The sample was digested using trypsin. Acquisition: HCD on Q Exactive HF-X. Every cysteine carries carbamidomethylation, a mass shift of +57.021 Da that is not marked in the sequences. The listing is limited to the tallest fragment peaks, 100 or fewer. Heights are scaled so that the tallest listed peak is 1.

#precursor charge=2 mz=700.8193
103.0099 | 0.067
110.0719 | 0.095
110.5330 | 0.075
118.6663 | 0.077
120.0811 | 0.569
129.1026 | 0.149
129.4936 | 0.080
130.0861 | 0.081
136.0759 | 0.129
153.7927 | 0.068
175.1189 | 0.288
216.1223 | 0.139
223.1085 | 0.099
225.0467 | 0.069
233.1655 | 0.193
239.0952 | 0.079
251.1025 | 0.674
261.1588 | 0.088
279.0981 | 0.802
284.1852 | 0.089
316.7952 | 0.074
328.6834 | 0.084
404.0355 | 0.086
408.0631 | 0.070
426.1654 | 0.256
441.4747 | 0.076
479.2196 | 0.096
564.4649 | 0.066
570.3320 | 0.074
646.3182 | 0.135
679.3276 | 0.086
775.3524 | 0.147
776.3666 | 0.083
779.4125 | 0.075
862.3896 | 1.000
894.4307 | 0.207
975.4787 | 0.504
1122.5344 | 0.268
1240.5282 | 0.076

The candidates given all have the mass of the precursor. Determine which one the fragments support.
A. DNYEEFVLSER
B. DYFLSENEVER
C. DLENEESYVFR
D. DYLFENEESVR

B, which is DYFLSENEVER.

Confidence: 0.99
What each peak is:
  862.3896 y7
  279.0981 b2
  251.1025 a2
  120.0811 imm. F
  975.4787 y8
  175.1189 y1
  1122.5344 y9
  426.1654 b3
  233.1655 FL-CO internal
  775.3524 y6
  646.3182 y5
  136.0759 imm. Y
  261.1588 FL internal